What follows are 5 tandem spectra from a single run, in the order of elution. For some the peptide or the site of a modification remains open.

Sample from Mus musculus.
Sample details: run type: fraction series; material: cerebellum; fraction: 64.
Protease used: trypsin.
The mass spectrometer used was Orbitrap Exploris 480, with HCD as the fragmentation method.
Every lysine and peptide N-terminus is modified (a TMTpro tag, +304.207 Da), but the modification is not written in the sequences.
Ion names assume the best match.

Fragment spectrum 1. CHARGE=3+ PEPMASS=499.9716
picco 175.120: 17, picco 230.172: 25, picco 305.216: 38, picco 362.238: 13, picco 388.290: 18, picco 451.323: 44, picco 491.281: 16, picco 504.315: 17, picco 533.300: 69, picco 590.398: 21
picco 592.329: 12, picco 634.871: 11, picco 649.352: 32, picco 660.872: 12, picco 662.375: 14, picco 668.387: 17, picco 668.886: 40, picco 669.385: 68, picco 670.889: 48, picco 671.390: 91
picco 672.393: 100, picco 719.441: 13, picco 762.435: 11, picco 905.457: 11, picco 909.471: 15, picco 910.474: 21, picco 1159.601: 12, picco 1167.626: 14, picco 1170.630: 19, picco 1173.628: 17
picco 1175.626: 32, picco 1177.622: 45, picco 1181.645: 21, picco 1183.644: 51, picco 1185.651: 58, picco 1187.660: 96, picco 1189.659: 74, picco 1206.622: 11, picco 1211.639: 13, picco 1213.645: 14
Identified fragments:
whole tag 305.216
b(1)+ 362.238
y(1)+ 451.323
b(2)+ 491.281
y(6)++ 504.315
y(2)-NH3+ 590.398
b(3)+ 592.329
b(4)+ 649.352
y(3)-NH3+ 719.441
b(5)+ 762.435
Best match: GETGLERK [90%]
Mods: only the fixed ones
Formula: C52[13C]14H114N14[15N]4O20
Precursor mass error: +8.1 ppm
Bonds covered: 6 of 7
Neutral mass: 1496.893 Da
Order not shown by the fragments: E6-R7

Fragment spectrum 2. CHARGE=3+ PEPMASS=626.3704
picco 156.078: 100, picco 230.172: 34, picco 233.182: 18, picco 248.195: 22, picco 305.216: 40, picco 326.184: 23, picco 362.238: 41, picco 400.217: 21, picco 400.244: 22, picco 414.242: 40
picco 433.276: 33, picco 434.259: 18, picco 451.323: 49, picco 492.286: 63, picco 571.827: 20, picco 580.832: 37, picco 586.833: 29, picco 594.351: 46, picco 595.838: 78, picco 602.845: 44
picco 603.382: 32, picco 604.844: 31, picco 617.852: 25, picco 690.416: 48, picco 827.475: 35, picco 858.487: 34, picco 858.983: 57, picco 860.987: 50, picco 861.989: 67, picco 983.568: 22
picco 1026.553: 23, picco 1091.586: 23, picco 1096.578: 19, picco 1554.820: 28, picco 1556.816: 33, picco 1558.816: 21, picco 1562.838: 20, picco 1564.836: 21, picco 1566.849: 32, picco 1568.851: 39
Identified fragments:
whole tag 305.216
b(1)+ 434.259
y(1)+ 451.323
b(6)-H2O++ 617.852
Best match: EAAEKDSSK [25%]; GLQSDRNTIHK [15%]
Neutral mass: 1876.089 Da

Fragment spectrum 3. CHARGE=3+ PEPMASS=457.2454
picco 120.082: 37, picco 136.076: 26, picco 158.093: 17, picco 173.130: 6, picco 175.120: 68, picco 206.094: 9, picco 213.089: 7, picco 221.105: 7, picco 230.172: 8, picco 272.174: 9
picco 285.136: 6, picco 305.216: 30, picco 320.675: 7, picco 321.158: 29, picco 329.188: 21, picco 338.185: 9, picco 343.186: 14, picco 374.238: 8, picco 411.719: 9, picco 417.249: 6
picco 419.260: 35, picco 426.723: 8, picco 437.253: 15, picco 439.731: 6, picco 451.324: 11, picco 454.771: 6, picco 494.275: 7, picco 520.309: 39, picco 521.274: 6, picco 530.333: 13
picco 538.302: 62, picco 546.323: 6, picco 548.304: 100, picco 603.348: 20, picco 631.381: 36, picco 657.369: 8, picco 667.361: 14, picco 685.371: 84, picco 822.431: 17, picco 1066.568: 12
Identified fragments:
F immonium 120.082
Y immonium 136.076
y(1)-NH3+ 158.093
y(1)+ 175.120
int. HF 285.136
whole tag 305.216
y(2)-NH3+ 321.158
y(2)+ 338.185
b(3)++ 343.186
y(6)++ 411.719
b(1)+ 419.260
y(3)+ 437.253
a(2)+ 520.309
y(4)-NH3+ 521.274
y(4)+ 538.302
b(2)+ 548.304
a(3)+ 657.369
prec++ 685.371
y(6)+ 822.431
Best match: NEHFTVYR [95%]
Mods: only the fixed ones
Formula: C56[13C]7H93N15[15N]2O17
Precursor mass error: +2.4 ppm
Bonds covered: 7 of 7
Neutral mass: 1368.714 Da
Order not shown by the fragments: none

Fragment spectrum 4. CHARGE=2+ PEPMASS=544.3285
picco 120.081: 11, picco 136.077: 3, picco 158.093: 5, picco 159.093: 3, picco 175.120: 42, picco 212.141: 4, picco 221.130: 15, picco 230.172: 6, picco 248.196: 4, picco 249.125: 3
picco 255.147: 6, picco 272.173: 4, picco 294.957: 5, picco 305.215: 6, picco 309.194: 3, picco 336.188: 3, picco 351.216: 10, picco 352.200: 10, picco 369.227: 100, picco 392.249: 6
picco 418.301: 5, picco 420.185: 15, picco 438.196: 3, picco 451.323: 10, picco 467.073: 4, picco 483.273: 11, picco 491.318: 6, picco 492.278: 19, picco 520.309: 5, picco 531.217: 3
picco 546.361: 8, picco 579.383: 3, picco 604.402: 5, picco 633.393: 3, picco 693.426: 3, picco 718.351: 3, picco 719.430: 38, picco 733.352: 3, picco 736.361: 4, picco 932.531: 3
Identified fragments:
y(1)-NH3+ 158.093
y(1)+ 175.120
y(2)-NH3+ 255.147
y(2)+ 272.173
whole tag 305.215
y(3)-H2O+ 351.216
y(3)-NH3+ 352.200
y(3)+ 369.227
b(1)+ 392.249
b(2)+ 491.318
b(3)+ 604.402
b(4)+ 719.430
Best match: SVLDPPR [90%]
Mods: only the fixed ones
Formula: C42[13C]7H83N11[15N]2O14
Precursor mass error: +6.1 ppm
Bonds covered: 6 of 6
Neutral mass: 1086.642 Da
Order not shown by the fragments: none

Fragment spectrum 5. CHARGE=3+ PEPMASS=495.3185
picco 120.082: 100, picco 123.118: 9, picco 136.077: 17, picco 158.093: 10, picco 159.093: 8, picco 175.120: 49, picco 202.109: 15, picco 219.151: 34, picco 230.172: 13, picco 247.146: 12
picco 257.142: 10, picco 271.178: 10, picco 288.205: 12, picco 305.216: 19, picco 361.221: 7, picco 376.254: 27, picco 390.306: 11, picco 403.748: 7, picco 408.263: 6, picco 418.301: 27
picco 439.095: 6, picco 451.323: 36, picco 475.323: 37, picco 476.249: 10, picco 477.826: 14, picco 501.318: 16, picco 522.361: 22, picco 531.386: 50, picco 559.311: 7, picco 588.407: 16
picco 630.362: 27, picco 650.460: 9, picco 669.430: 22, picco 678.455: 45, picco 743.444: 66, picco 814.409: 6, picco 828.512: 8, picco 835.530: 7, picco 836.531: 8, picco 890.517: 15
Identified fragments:
F immonium 120.082
whole tag 305.216
a(1)+ 390.306
y(4)++ 403.748
b(4)++ 408.263
b(1)+ 418.301
y(1)+ 451.323
y(2)+ 522.361
b(2)+ 531.386
a(3)+ 650.460
y(3)+ 669.430
b(3)+ 678.455
Best match: ILFHFAK [95%]
Mods: only the fixed ones
Formula: C61[13C]14H116N12[15N]4O14
Precursor mass error: +8.7 ppm
Bonds covered: 6 of 6
Neutral mass: 1482.934 Da
Order not shown by the fragments: none